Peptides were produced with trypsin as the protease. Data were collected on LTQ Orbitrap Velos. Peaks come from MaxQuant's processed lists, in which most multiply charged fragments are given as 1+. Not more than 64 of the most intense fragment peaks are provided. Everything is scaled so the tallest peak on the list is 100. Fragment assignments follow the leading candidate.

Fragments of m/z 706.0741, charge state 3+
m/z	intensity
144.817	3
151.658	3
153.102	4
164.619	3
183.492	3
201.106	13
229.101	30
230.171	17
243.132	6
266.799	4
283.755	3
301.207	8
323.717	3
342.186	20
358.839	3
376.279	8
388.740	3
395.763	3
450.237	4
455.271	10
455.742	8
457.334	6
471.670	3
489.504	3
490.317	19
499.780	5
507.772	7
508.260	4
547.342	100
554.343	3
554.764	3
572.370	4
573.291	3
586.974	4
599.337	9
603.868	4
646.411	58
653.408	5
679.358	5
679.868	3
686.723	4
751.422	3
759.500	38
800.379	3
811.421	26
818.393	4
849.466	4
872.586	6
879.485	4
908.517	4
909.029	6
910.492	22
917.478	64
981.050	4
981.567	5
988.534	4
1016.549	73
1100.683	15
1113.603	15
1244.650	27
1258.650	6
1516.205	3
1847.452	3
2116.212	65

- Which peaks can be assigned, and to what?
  {"y1 +K(tmt)": 376.279, "y2 +N": 490.317, "y3 +G": 547.342, "y4 +V": 646.411, "y5 +L": 759.500, "y6 +I": 872.586, "y8 +PM": 1100.683, "b2 +VK(tmt)": 457.334, "b3 +D": 572.370, "b6 +TED": 917.478, "b7 +V": 1016.549, "b8 +P": 1113.603, "b9 +M": 1244.650, "b10^2+ +I": 679.358, "b3-18": 554.343, "b6-18^2+": 450.237, "b7-18^2+": 499.780, "prec": 2116.212, "internal PM-28": 201.106, "internal PM": 229.101, "internal PMI": 342.186, "internal PMIL": 455.271, "intact tag": 230.171}

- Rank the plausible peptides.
  VK(tmt)DTEDVPMILVGNK(tmt)
Reliability: 0.99

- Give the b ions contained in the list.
  b2, b3, b6, b7, b8, b9 and b10.

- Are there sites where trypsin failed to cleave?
  1 in total, after K2.

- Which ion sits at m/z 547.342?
  The ion y3 gives the peak at m/z 547.342; it corresponds to the last 3 residues (GNK), charge 1+.

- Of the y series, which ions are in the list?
  y1, y2, y3, y4, y5, y6 and y8.